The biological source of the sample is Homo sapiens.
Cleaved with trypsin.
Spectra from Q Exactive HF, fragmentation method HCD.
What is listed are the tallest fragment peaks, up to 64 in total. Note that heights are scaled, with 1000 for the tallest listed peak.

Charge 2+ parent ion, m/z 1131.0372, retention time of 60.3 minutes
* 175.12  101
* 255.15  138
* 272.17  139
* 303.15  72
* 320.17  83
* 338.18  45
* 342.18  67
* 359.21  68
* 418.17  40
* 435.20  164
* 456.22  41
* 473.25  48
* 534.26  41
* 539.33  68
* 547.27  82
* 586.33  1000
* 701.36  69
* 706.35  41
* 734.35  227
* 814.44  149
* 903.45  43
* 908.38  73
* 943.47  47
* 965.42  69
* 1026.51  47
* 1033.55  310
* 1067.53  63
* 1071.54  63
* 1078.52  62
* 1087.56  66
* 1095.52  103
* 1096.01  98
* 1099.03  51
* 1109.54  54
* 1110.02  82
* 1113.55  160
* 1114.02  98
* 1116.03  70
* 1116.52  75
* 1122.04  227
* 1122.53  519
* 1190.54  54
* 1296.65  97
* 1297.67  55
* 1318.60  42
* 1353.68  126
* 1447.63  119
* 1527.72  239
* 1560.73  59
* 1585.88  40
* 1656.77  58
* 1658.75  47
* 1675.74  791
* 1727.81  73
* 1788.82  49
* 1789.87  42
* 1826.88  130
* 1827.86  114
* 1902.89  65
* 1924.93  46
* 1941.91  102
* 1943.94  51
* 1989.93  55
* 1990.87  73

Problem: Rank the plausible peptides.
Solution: YRDVAEC(+71.04)GPQQELDLNSPR
How sure: fairly confident, 90%
Not ruled out: n/a

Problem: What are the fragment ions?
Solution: 586.33 y5, 1675.74 b14, 1122.53 p-NH3++, 1527.72 y13, 734.35 b6, 1122.04 p-H2O++, 435.20 b3, 814.44 y7, 272.17 y2, 255.15 y2-NH3, 1826.88 y16, 1353.68 y12, 1447.63 b12, 1941.91 y17, 175.12 y1, 1296.65 y11, 320.17 b2, 1727.81 y15, 908.38 b7, 303.15 b2-NH3, 965.42 b8, 701.36 y6, 359.21 y3, 342.18 y3-NH3, 1902.89 b16, 1071.54 y9, 1560.73 b13, 1656.77 y14, 1190.54 b10, 1788.82 b15, 473.25 y4, 943.47 y8, 1318.60 b11, 534.26 b4, 706.35 a6, 456.22 y4-NH3, 418.17 b3-NH3

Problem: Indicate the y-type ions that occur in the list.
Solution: y1, y2, y3, y4, y5, y6, y7, y8, y9, y11, y12, y13, y14, y15, y16 and y17.

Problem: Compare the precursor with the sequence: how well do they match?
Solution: Calculation gives m/z 1131.0344, hence an error of +2.5 ppm.

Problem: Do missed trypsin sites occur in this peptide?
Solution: 1 skipped, after R2.

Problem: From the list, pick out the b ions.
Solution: b2, b3, b4, b6, b7, b8, b10, b11, b12, b13, b14, b15 and b16.